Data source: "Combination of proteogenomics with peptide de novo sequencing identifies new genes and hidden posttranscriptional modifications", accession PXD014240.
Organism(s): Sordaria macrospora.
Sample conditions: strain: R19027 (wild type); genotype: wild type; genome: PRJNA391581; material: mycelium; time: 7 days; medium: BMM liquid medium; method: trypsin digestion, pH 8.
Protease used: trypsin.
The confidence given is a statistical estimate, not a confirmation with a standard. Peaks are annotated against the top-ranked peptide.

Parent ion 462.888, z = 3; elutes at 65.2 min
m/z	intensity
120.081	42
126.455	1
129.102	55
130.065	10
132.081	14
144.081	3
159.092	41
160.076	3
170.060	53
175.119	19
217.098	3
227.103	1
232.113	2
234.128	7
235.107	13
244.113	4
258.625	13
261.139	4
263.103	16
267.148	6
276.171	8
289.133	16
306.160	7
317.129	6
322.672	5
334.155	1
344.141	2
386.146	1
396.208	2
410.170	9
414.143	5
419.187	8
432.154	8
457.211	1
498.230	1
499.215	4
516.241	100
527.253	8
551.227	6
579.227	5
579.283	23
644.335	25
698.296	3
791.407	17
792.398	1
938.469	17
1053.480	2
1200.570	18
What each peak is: 175.12 y1+, 419.19 y3+, 516.24 y4+, 258.63 y4++, 644.34 y5+, 322.67 y5++, 791.41 y6+, 396.21 y6++, 938.47 y7+, 527.25 y8++, 1200.57 y9+, 334.16 b2+, 498.23 y4-H2O+, 499.22 y4-NH3+, 306.16 a2+, 457.21 precursor-NH3+++, 227.10 int(PE), 235.11 int(FD-CO), 263.10 int(FD), 276.17 int(FK), 410.17 int(FDF), 120.08 F immonium, 159.09 W immonium
Proposed sequence: WFDFFKPEDR (99%)
Modified residues: none | Calculated mass: 1385.6404 Da | Intensity explained: 61% | Residues whose order the peaks leave open: E8-D9